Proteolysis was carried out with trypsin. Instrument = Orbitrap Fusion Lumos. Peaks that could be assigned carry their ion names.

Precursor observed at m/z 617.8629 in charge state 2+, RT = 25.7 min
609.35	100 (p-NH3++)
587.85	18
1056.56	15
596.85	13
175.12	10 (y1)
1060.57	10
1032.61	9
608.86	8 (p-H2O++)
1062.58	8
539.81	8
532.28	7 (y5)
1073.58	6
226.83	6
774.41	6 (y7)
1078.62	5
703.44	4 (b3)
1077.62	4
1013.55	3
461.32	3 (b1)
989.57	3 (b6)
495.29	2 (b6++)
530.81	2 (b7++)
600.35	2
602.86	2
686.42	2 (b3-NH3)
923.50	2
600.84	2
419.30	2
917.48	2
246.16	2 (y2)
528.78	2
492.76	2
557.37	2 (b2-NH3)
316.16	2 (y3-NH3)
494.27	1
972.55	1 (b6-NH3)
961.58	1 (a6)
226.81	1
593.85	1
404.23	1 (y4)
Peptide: (tmtpro)-RIEQASAR
Certainty: 0.99
Molecular formula: C45[13C]7H92N16[15N]2O16
Theoretical neutral mass: 1233.7114 Da
Error: -0.1 ppm
Matched intensity: 56%
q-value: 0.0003
Precursor neutral mass: 1233.711 Da
Order not shown by the fragments: I2-E3, A5-S6